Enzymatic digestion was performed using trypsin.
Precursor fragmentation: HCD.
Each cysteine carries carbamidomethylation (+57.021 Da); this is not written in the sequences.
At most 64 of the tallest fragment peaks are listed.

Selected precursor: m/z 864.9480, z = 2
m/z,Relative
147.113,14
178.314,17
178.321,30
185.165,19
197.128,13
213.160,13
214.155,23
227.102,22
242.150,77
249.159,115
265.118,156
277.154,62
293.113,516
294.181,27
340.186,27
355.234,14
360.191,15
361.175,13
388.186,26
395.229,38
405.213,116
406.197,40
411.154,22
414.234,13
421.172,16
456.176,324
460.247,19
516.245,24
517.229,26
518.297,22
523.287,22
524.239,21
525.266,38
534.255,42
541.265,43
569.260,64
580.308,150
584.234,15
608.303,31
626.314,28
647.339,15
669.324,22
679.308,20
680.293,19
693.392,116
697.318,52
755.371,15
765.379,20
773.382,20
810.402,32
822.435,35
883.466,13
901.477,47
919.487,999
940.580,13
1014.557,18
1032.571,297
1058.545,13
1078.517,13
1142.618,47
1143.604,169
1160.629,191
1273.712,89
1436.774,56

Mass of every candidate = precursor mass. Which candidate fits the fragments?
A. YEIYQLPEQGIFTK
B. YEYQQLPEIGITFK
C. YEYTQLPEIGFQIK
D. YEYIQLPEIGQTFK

Option: D; peptide: YEYIQLPEIGQTFK. b and y ions matched to peaks: 14 for A, 8 for B, 5 for C and 18 for D.

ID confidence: 99%
Interpreted peaks:
147.113: y1+
214.155: int IQ-CO
227.102: int PE
242.150: int IQ
265.118: a2+
277.154: y2-NH3+
293.113: b2+
294.181: y2+
340.186: int LPE
355.234: int IQL
388.186: int EYI-H2O
395.229: y3+
405.213: int YIQ
406.197: int EYI
456.176: b3+
460.247: y8++
518.297: int YIQL
523.287: y4+
525.266: int PEIGQ
534.255: int EYIQ
541.265: a4+
569.260: b4+
580.308: y5+
626.314: int PEIGQT
669.324: a5+
679.308: b5-H2O+
680.293: b5-NH3+
693.392: y6+
697.318: b5+
810.402: b6+
822.435: y7+
901.477: y8-H2O+
919.487: y8+
1014.557: y9-H2O+
1032.571: y9+
1142.618: y10-H2O+
1143.604: y10-NH3+
1160.629: y10+
1273.712: y11+
1436.774: y12+